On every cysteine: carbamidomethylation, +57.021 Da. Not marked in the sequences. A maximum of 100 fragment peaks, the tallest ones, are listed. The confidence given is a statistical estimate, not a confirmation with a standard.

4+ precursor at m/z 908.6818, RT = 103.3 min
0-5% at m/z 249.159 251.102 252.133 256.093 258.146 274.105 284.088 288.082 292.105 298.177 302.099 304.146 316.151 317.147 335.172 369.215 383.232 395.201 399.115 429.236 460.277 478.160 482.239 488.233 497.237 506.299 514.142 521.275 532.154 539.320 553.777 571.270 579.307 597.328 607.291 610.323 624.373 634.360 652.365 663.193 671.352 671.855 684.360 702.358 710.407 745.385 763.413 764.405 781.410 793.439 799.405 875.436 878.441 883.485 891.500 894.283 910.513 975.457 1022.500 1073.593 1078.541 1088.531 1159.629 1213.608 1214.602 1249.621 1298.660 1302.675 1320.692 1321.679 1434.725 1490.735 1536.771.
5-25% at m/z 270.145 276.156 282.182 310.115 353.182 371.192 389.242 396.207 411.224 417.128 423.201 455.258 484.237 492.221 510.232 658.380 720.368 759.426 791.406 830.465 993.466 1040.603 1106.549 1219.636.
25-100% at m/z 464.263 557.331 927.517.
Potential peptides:
1. GHDLSPLASDILTNTSGSMDEGDDYLPATTPALEK: 99%
Molecular formula: C154H243N39O60S | Theoretical neutral mass: 3630.6883 Da | Precursor error: +2.7 ppm | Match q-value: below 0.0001 | From protein: Microtubule-associated protein (MAP2, A0ABI7YUH5) | Position in protein: 887-921 | Species: Felis catus | Observed mass: 3630.698 Da
Marked peaks: {"y2+": 276.156, "y3+": 389.242, "y4+": 460.277, "y5+": 557.331, "y6+": 658.380, "y7+": 759.426, "y8+": 830.465, "y9+": 927.517, "y9++": 464.263, "y10+": 1040.603, "y14+": 1490.735, "b3+": 310.115, "b4+": 423.201, "b5+": 510.232, "b6+": 607.291, "b6++": 304.146, "b7+": 720.368, "b8+": 791.406, "b8++": 396.207, "b9+": 878.441, "b10+": 993.466, "b10++": 497.237, "b11+": 1106.549, "b11++": 553.777, "b12+": 1219.636, "b12++": 610.323, "b13+": 1320.692, "b14+": 1434.725, "y2-H2O+": 258.146, "y5-H2O+": 539.320, "y9-H2O++": 455.258, "b3-H2O+": 292.105, "b5-H2O+": 492.221, "b7-H2O+": 702.358, "b10-H2O+": 975.457, "b10-H2O++": 488.233, "b11-H2O+": 1088.531, "b13-H2O+": 1302.675, "a5+": 482.239, "a8+": 763.413, "internal PAT-H2O": 252.133, "internal ASD-H2O": 256.093, "internal PAT": 270.145, "internal ASD": 274.105, "internal PLA": 282.182, "internal DEG-H2O": 284.088, "internal GDD": 288.082, "internal LSP": 298.177, "internal DEG": 302.099, "internal DLS": 316.151, "internal TNT": 317.147, "internal SPLA": 369.215, "internal PATT": 371.192, "internal LPAT": 383.232, "internal PALE": 411.224, "internal DEGD": 417.128, "internal SDIL": 429.236, "internal PLASDI": 597.328}

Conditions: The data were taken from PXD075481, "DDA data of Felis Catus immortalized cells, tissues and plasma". The sample derives from Felis catus. Conditions of this sample: material: brain tissue; health: healthy. Digestion was done with trypsin. How were the spectra acquired? On Q Exactive HF, using HCD.